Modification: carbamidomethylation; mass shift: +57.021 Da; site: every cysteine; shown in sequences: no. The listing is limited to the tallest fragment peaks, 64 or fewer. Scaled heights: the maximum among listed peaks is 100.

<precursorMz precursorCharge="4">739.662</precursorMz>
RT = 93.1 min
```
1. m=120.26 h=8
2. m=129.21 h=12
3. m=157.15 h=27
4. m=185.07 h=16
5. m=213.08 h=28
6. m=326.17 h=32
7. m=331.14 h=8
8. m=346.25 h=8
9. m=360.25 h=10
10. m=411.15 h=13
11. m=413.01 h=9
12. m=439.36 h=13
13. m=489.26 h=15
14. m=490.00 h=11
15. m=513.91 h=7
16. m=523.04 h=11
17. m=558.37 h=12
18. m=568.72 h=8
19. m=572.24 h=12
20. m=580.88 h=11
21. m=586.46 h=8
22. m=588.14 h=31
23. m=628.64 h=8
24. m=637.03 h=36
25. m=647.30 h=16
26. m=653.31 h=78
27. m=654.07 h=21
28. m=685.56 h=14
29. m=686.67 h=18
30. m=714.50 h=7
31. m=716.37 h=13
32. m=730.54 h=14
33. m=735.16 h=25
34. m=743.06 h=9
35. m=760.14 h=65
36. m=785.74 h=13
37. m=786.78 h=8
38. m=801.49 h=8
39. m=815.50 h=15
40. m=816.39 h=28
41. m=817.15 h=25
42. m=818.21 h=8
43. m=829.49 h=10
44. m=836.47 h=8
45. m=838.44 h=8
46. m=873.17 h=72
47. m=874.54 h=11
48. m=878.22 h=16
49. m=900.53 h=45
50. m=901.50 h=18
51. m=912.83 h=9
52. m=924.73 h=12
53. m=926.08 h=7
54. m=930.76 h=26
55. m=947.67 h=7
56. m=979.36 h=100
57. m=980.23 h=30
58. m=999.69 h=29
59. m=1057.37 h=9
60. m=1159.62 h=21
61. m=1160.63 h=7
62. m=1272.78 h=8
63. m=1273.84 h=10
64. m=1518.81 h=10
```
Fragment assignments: [(120.26, "Imm-F"), (129.21, "y1-H2O"), (157.15, "a2"), (185.07, "b2"), (331.14, "y3"), (513.91, "y9-H2O(2+)"), (523.04, "y9(2+)"), (572.24, "y5"), (637.03, "y11(2+)"), (653.31, "y17(3+)"), (686.67, "y12(2+)"), (735.16, "p-H2O(4+)"), (760.14, "y13(2+)"), (815.50, "a9"), (816.39, "y14(2+)"), (829.49, "y7"), (838.44, "b24(3+)"), (873.17, "y15(2+)"), (900.53, "b10"), (901.50, "b10+i"), (924.73, "y26(3+)"), (930.76, "y16(2+)"), (947.67, "b19-H2O(2+)"), (979.36, "y17(2+)"), (999.69, "b11"), (1057.37, "y19(2+)"), (1159.62, "y10"), (1160.63, "y10+i"), (1272.78, "y11 or y23(2+)"), (1518.81, "y13")]
First choice: ALGGIKDMGGVPDLLFVIDTNKEQLAIK (0.99)
PTMs: none; Monoisotopic mass: 2954.6151 Da; Backbone bonds with an ion: 16 of 27; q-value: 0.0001; Protein match: Small ribosomal subunit protein uS2 (rpsB, A9W4G3); Protein's organism: Methylorubrum extorquens; Order taken from the database: A1-L2, G3-G9, T20-N21, K22-E23, A26-K28

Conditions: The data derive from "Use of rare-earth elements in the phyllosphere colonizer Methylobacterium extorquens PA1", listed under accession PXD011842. The sample was obtained from Methylorubrum extorquens PA1. Sample conditions: strain: PA1; material: bacterial cells. Digestion of the proteins employed trypsin. How were the spectra acquired? On Orbitrap Fusion, using HCD. Fragment tolerance: 0.5 m/z.